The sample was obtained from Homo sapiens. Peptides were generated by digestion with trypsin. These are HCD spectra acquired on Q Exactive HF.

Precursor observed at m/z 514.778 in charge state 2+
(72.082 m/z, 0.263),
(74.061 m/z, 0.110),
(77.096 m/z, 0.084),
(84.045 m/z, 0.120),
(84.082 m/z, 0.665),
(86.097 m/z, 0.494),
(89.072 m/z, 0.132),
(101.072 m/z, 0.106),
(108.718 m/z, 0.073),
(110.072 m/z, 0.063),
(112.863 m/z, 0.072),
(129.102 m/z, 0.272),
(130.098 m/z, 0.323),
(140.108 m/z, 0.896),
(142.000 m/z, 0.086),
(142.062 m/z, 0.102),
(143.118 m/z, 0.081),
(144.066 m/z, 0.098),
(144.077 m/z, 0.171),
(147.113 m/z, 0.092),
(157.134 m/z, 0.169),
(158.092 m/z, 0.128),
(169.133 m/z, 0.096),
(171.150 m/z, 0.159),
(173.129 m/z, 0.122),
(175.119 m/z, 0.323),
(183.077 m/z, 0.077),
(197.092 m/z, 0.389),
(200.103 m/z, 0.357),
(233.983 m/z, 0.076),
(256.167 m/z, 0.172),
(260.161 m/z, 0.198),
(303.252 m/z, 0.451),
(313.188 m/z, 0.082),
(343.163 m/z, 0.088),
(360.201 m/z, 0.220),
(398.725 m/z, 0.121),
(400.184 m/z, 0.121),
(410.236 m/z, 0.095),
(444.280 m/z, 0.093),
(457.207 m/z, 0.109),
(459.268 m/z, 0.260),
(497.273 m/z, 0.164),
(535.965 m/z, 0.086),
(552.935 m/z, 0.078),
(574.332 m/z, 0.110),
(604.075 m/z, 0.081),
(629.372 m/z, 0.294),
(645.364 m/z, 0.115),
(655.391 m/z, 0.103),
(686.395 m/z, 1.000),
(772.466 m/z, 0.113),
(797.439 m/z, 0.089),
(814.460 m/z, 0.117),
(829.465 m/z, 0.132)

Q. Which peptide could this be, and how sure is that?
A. (ac)-TAQGGLVANR
Chance of being right: 99%
Other contenders: nothing close

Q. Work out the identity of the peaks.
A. 72.082 = immonium V; 74.061 = immonium T; 84.045 = immonium Q-NH3; 86.097 = immonium L/I; 101.072 = immonium Q; 144.066 = b1; 158.092 = y1-NH3; 175.119 = y1; 197.092 = b2-H2O; 343.163 = b3; 360.201 = y3; 400.184 = b4; 457.207 = b5; 459.268 = y4; 629.372 = y6; 686.395 = y7; 814.460 = y8